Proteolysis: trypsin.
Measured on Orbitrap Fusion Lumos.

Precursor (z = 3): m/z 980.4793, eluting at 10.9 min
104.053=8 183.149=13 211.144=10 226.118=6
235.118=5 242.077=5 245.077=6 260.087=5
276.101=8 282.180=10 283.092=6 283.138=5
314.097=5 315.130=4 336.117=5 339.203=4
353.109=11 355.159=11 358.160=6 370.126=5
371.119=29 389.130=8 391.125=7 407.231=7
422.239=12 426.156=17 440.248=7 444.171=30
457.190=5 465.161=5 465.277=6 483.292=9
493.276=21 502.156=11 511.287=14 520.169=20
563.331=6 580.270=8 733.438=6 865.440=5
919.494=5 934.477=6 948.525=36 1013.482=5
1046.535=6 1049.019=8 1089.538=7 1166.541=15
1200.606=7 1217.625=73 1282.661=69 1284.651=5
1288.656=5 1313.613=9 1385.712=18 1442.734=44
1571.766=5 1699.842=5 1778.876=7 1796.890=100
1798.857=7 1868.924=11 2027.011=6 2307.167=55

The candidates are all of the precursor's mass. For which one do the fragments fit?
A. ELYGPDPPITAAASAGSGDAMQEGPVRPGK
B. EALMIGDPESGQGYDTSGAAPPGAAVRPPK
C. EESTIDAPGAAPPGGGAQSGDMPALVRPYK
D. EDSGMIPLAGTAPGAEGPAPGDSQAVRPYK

The peptide is EDSGMIPLAGTAPGAEGPAPGDSQAVRPYK (D). Number of matched b and y ions: 1 for A, 1 for B, 3 for C and 17 for D.

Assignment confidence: confident, 99%
What each peak is:
ion	m/z
imm M	104.05
int IP-CO	183.15
int IP	211.14
int APG	226.12
int DSG-H2O	242.08
b(2)	245.08
int DSG	260.09
int SGM	276.10
int PLA	282.18
b(3)-H2O	314.10
int GAEG	315.13
int PLAG	339.20
int PGAE	355.16
b(4)-H2O	371.12
b(4)	389.13
int DSGM	391.13
y(3)	407.23
int PLAGT	440.25
b(5)-H2O	502.16
int PLAGTA	511.29
b(5)	520.17
y(4)	563.33
y(6)	733.44
y(19)^2	934.48
y(8)	948.53
y(9)-NH3	1046.54
y(22)^2	1049.02
y(11)-NH3	1200.61
y(11)	1217.63
y(12)	1288.66
y(13)	1385.71
y(14)	1442.73
y(15)	1571.77
y(17)	1699.84
y(18)-H2O	1778.88
y(18)	1796.89
y(24)	2307.17